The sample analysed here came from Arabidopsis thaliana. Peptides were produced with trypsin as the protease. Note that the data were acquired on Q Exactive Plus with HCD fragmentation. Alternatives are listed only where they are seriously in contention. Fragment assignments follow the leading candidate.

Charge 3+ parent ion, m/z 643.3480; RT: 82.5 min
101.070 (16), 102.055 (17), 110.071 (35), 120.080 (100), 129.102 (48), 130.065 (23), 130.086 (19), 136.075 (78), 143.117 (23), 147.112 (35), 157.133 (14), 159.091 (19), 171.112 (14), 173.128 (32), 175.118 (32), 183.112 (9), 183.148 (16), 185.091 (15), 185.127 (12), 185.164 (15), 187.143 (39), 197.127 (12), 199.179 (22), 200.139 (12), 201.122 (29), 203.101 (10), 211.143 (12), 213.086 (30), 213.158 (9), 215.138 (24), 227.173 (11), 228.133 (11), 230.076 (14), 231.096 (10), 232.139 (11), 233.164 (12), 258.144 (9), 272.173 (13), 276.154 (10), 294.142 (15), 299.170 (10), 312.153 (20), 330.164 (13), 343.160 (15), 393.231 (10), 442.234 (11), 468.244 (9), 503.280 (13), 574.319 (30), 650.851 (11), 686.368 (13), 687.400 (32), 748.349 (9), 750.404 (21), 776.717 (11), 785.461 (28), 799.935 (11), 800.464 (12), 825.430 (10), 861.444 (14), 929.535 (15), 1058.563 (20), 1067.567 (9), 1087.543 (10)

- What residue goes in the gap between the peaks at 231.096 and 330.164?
  Gap 99.068: valine (V), residue mass 99.068.

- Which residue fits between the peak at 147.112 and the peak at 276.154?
  Peak-to-peak difference 129.042; matches glutamate (E), residue mass 129.043.

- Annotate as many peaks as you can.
  147.112 [y1 +K]; 276.154 [y2 +E]; 503.280 [y4 +NL]; 574.319 [y5 +A]; 687.400 [y6 +I]; 929.535 [y8 +EI]; 1058.563 [y9 +E]; 650.851 [y10^2 +K(gg)]; 686.368 [y11^2 +A]; 750.404 [y13^2 +GA]; 799.935 [y14^2 +V]; 231.096 [b2 +ET]; 330.164 [b3 +V]; 129.102 [y1-18]; 130.086 [y1-17]; 258.144 [y2-18]; 213.086 [b2-18]; 312.153 [b3-18]; 468.244 [b5-18]; 102.055 [a1]; 203.101 [a2]; 228.133 [internal VGA]; 299.170 [internal IAN]

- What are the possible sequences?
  {"ETVVGAAK(gg)EEIIANLEK": "99%"}

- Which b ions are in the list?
  b2 and b3.

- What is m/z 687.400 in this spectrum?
  At m/z 687.400 the ion is y6, which denotes the last 6 residues (IANLEK), charge 1+.

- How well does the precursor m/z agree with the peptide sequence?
  The calculated m/z comes out at 643.3494, for an error of -2.1 ppm.

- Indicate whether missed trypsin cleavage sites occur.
  Missed cleavages: none.